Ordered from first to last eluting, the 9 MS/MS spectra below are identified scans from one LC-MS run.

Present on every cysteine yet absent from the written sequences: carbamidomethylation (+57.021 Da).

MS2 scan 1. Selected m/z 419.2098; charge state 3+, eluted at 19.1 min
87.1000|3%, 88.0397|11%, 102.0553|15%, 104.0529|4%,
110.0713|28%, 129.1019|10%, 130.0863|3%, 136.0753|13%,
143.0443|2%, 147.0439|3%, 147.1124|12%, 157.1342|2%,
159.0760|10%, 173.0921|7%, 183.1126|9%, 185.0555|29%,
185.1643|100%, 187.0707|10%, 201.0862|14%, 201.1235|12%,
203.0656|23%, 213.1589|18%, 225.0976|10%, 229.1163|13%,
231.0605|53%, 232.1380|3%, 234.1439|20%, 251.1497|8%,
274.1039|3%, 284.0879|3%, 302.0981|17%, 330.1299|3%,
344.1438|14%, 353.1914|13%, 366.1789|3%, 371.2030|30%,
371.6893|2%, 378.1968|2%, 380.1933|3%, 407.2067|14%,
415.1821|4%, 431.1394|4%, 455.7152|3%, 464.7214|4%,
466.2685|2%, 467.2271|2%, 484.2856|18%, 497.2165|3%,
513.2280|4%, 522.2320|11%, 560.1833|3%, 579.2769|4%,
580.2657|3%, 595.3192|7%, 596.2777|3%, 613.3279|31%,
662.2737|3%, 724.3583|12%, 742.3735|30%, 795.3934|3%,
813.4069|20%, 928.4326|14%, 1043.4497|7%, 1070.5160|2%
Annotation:
88.0397,immonium D
102.0553,immonium E
110.0713,immonium H
129.1019,y1-H2O
130.0863,y1-NH3
147.1124,y1
159.0760,internal-DA-CO
173.0921,internal-AE-CO
185.1643,a2
187.0707,internal-DA
201.0862,internal-AE
201.1235,internal-LD-CO
203.0656,internal-DD-CO
213.1589,b2
225.0976,internal-HS
229.1163,internal-LD
231.0605,internal-DD
234.1439,y2
251.1497,internal-IH
302.0981,internal-DDA
330.1299,internal-AEE
344.1438,internal-LDD
353.1914,y3-H2O
371.2030,y3
371.6893,y6^2
380.1933,internal-EIH
407.2067,y7^2
415.1821,internal-LDDA
431.1394,internal-DDAE
455.7152,y8-H2O^2
464.7214,y8^2
484.2856,y4
513.2280,y9-H2O^2
522.2320,y9^2
595.3192,y5-H2O
613.3279,y5
724.3583,y6-H2O
742.3735,y6
795.3934,y7-H2O
813.4069,y7
928.4326,y8
Top candidate: VLDDAEEIHSK, 0.99
Backbone bonds with an ion: 9 of 10 | From protein: Small nuclear ribonucleoprotein E (SNRPE, P62304) | Residues the ladder does not order: V1-L2

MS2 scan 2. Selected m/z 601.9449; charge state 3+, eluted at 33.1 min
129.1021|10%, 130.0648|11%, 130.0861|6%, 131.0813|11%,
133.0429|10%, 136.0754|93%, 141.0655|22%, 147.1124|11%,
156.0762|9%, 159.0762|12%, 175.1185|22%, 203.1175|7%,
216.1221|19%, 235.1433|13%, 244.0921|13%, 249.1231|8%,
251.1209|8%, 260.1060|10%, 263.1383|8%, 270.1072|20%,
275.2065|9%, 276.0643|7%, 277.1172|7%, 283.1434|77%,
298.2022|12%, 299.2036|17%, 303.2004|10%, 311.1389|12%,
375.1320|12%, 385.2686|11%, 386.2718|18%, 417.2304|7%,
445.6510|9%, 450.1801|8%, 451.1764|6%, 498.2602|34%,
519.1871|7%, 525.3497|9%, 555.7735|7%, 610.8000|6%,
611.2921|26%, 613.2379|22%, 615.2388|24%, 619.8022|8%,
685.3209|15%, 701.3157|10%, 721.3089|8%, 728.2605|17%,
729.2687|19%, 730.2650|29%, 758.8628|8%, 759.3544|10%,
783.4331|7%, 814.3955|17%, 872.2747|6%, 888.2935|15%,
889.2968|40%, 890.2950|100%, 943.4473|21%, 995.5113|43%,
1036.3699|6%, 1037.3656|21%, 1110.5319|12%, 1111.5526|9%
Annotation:
129.1021,y1-H2O
130.0861,y1-NH3
131.0813,a2
141.0655,b2-H2O
147.1124,y1
159.0762,b2
270.1072,b3-H2O
275.2065,y2
375.1320,internal-MQD
498.2602,y8^2
525.3497,y4
555.7735,y9^2
610.8000,y10-H2O^2
611.2921,y10-NH3^2
619.8022,y10^2
685.3209,y11^2
721.3089,internal-PDEEHL
758.8628,y12^2
783.4331,y6
995.5113,y8
1110.5319,y9
Top candidate: GTEFMQDPDEEHLKK, 0.99
Backbone bonds with an ion: 10 of 14 | From protein: PDZ and LIM domain protein 7 (PDLIM7, Q9NR12) | Residues the ladder does not order: G1-T2, P8-D9, H12-L13

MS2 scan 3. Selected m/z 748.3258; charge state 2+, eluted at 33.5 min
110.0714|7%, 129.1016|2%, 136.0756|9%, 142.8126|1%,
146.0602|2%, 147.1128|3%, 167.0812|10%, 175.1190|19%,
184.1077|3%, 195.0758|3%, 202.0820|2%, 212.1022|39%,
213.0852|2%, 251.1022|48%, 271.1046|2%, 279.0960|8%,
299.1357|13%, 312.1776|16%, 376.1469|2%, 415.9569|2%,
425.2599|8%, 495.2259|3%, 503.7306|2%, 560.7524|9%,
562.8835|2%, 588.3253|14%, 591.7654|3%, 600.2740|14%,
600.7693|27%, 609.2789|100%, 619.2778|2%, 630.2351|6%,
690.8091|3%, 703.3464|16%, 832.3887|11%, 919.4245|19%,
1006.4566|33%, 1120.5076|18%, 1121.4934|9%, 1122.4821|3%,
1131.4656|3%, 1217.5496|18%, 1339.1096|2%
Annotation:
110.0714,immonium H
136.0756,immonium Y
175.1190,y1
184.1077,internal-PN-CO
202.0820,internal-NS
212.1022,internal-PN
251.1022,a2
279.0960,b2
299.1357,internal-PNS
312.1776,y2
376.1469,b3
425.2599,y3
503.7306,y8^2
560.7524,y9^2
588.3253,y4
600.2740,y10-H2O^2
600.7693,y10-NH3^2
609.2789,y10^2
630.2351,internal-PNSSED
690.8091,y11^2
703.3464,y5
832.3887,y6
919.4245,y7
1006.4566,y8
1120.5076,y9
1217.5496,y10
Top candidate: DYPNSSEDYIHR, 0.99
Backbone bonds with an ion: 11 of 11 | From protein: Probable ATP-dependent RNA helicase DDX5 (DDX5, P17844) | Residues the ladder does not order: none

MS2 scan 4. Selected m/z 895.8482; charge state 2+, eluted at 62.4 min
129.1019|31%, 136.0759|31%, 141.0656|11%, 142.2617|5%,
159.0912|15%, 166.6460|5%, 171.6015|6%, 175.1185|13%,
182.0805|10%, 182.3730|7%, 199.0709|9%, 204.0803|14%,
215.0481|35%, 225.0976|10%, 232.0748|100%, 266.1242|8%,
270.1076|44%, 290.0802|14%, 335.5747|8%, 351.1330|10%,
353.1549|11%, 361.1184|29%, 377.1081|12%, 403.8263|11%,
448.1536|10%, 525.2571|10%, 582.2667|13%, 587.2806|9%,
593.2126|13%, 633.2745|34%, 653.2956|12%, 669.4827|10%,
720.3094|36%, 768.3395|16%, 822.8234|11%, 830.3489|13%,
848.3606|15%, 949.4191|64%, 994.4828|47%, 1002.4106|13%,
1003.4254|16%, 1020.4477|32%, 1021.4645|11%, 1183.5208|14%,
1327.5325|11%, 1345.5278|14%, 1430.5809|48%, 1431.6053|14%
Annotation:
136.0759,immonium Y
159.0912,immonium W
182.0805,y1
204.0803,a2
225.0976,internal-SH
232.0748,b2
266.1242,internal-HQ
290.0802,internal-CE
353.1549,internal-QSH
361.1184,b3
448.1536,b4
633.2745,y4
720.3094,y5
830.3489,y6-H2O
848.3606,y6
949.4191,y7
1003.4254,y8-NH3
1020.4477,y8
1183.5208,y9
1430.5809,y11
Top candidate: ACESCYATQSHQWY, 0.99
Backbone bonds with an ion: 10 of 13 | From protein: Metastasis-associated protein MTA3 (MTA3, Q9BTC8) | Residues the ladder does not order: A1-C2, H11-W13

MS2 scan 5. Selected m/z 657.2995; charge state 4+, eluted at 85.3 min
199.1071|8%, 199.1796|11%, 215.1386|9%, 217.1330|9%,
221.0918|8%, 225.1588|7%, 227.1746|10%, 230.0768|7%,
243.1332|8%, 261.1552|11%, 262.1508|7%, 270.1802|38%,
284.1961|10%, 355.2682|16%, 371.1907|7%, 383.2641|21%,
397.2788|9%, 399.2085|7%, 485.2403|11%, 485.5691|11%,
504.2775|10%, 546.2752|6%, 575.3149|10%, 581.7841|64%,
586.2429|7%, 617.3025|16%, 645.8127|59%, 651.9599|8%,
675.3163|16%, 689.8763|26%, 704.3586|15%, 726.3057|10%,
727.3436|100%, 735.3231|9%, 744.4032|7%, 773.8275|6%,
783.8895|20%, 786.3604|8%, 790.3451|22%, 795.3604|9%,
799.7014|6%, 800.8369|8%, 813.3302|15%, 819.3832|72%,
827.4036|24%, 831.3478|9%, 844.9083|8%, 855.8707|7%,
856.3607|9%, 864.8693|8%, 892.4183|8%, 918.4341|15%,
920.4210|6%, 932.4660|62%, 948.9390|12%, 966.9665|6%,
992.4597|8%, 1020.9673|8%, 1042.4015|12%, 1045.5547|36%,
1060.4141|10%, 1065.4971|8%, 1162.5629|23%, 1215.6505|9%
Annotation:
199.1071,internal-PT
221.0918,internal-YG
230.0768,b3
262.1508,y2
399.2085,y3
485.2403,y12^3
546.2752,y4
581.7841,y9^2
586.2429,b7
617.3025,y10^2
645.8127,y11^2
675.3163,y5
727.3436,y12^2
783.8895,y13^2
790.3451,y6
799.7014,y23^3
827.4036,y14^2
918.4341,y7
920.4210,y16^2
948.9390,y17^2
992.4597,y18^2
1020.9673,y19^2
1042.4015,b13-H2O
1060.4141,b13
1065.4971,y8
1162.5629,y9
Top candidate: GGDPTGTGSGGESIYGAPFKDEFHSR, 0.99
Backbone bonds with an ion: 18 of 25 | From protein: Spliceosome-associated protein CWC27 homolog (CWC27, Q6UX04) | Residues the ladder does not order: G1-D3, P4-T7, G11-E12, S25-R26

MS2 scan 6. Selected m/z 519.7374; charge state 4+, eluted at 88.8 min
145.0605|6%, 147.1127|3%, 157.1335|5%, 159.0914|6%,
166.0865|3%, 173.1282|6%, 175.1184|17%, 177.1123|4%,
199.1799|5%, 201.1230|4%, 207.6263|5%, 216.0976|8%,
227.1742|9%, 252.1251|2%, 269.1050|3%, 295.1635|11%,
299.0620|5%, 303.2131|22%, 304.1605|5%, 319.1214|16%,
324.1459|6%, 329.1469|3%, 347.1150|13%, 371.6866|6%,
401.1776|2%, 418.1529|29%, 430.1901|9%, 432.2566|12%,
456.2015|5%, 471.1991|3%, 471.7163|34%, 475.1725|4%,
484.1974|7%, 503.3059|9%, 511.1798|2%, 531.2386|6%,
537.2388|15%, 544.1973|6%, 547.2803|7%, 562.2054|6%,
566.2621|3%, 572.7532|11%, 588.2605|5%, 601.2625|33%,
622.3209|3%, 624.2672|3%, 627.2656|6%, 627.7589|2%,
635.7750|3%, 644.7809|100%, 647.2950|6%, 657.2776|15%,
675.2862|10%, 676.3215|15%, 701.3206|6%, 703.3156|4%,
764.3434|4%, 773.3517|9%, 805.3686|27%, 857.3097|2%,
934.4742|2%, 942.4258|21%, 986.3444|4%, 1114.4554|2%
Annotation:
145.0605,internal-GS
159.0914,immonium W
173.1282,internal-SI-CO
175.1184,y1
201.1230,internal-SI
207.6263,y3-H2O^2
216.0976,internal-SGA
269.1050,internal-MH
303.2131,y2
319.1214,a2
347.1150,b2
401.1776,y10^3
418.1529,b3
430.1901,y11^3
432.2566,y3
471.7163,y7^2
511.1798,internal-HEED
531.2386,b4
537.2388,y8^2
547.2803,y4
572.7532,y9^2
588.2605,b5
601.2625,y10^2
635.7750,y11-H2O^2
644.7809,y11^2
647.2950,a6
657.2776,b6-H2O
675.2862,b6
676.3215,y5
701.3206,y12^2
764.3434,y14-H2O^2
773.3517,y14^2
805.3686,y6
942.4258,y7
Top candidate: CWAIGSISGAMHEEDEKR, 0.99
Backbone bonds with an ion: 16 of 17 | From protein: Exportin-1 (XPO1, O14980) | Residues the ladder does not order: C1-W2

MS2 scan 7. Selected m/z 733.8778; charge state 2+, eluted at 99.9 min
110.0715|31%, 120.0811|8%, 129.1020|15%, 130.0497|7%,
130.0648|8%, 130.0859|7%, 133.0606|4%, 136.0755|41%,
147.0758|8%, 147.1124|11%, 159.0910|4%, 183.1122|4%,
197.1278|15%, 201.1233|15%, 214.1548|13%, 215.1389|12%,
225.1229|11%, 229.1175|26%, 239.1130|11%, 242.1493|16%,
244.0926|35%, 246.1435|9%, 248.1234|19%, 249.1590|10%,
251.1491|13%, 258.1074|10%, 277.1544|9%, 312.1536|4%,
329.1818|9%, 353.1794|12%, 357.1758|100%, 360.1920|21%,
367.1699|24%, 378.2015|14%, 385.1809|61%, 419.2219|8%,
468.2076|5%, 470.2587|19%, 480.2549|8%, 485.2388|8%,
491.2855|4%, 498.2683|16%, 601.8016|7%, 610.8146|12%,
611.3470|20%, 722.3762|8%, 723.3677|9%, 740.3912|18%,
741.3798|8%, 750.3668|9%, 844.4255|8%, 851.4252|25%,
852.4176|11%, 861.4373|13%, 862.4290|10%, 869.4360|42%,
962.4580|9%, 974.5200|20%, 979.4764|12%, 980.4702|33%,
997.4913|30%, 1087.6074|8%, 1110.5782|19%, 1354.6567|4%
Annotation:
110.0715,immonium H
130.0497,y1-NH3
147.0758,y1
201.1233,a2
214.1548,internal-QL-CO
229.1175,b2
239.1130,internal-HT
242.1493,internal-QL
244.0926,internal-DQ
248.1234,y2
251.1491,internal-LH
258.1074,internal-QE
329.1818,a3
357.1758,b3
367.1699,y3-H2O
385.1809,y3
470.2587,b4
480.2549,y4-H2O
498.2683,y4
601.8016,b10-NH3^2
610.8146,y10-H2O^2
611.3470,y5
722.3762,y6-H2O
723.3677,y6-NH3
740.3912,y6
851.4252,y7-H2O
869.4360,y7
979.4764,y8-H2O
980.4702,y8-NH3
997.4913,y8
1110.5782,y9
Top candidate: IDQLQEELLHTQ, 0.99
Backbone bonds with an ion: 10 of 11 | From protein: Dynamin-like GTPase OPA1, mitochondrial (OPA1, O60313) | Residues the ladder does not order: I1-D2

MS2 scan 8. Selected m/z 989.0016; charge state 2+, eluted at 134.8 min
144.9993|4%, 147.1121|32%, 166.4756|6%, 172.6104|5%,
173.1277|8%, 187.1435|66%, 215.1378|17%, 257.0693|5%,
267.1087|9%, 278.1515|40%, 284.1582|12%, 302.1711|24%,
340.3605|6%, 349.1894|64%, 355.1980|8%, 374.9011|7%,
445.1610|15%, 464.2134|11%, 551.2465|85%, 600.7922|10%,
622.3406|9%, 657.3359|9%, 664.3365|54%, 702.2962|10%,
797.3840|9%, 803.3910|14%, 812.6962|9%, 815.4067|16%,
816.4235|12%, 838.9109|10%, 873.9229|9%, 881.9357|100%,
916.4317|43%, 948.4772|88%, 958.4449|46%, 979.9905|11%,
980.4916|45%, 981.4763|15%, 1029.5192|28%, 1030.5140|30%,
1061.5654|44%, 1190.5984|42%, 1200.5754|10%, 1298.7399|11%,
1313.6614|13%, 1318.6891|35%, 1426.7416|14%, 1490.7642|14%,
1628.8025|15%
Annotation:
147.1121,y1
187.1435,a2
215.1378,b2
278.1515,y2
284.1582,b3-H2O
302.1711,b3
349.1894,y3
355.1980,b4-H2O
464.2134,y4
551.2465,y5
600.7922,b12^2
657.3359,b13^2
664.3365,y6
881.9357,y17^2
916.4317,b9
948.4772,y9
979.9905,prec-H2O^2
980.4916,prec-NH3^2
1029.5192,b10
1030.5140,b10 iso1
1061.5654,y10
1190.5984,y11
1200.5754,b12
1313.6614,b13
1318.6891,y12
1426.7416,b14
1490.7642,y14
1628.8025,b16
Top candidate: TISANGDKEIGNIISDAMK, 0.99
Backbone bonds with an ion: 14 of 18 | From protein: 60 kDa heat shock protein, mitochondrial (HSPD1, P10809) | Residues the ladder does not order: T1-I2, A4-N5, G6-D7, G11-N12

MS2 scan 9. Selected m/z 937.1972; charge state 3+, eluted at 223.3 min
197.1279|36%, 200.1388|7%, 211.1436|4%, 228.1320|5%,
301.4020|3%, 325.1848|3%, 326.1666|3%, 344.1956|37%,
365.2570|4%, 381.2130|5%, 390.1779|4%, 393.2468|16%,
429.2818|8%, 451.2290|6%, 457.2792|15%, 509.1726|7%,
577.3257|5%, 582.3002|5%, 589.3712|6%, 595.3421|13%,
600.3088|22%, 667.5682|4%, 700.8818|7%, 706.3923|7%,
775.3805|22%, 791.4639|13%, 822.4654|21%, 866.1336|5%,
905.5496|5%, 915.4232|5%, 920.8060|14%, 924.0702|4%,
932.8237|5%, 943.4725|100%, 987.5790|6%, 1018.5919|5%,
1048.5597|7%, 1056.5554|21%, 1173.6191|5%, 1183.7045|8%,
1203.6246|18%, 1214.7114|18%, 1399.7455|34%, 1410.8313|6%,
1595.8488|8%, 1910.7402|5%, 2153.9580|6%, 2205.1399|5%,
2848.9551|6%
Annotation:
197.1279,internal-PV
200.1388,a2
211.1436,internal-IP
228.1320,b2
325.1848,b3
344.1956,internal-PVF
393.2468,internal-VPVP
457.2792,internal-PVFL
589.3712,internal-PVPVPV
595.3421,internal-PVPTTV
775.3805,y7
822.4654,b8
943.4725,y9
1018.5919,b10
1056.5554,y10
1203.6246,y11
1214.7114,b12
1399.7455,y13
1410.8313,b14
1595.8488,y15
Top candidate: NIPVPTTVPVPVPVPVFLPAPLDSSEK, 0.90
Backbone bonds with an ion: 10 of 26 | From protein: Zinc finger MYM-type protein 2 (ZMYM2, Q9UBW7) | Residues the ladder does not order: N1-I2, V4-V8, P9-V10, P11-V12, P13-V14, P15-V16, P19-A20, P21-K27

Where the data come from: The sample derives from Homo sapiens. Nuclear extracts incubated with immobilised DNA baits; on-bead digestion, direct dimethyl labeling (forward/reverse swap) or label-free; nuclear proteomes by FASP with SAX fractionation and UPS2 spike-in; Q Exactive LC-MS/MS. Precursor fragmentation: HCD.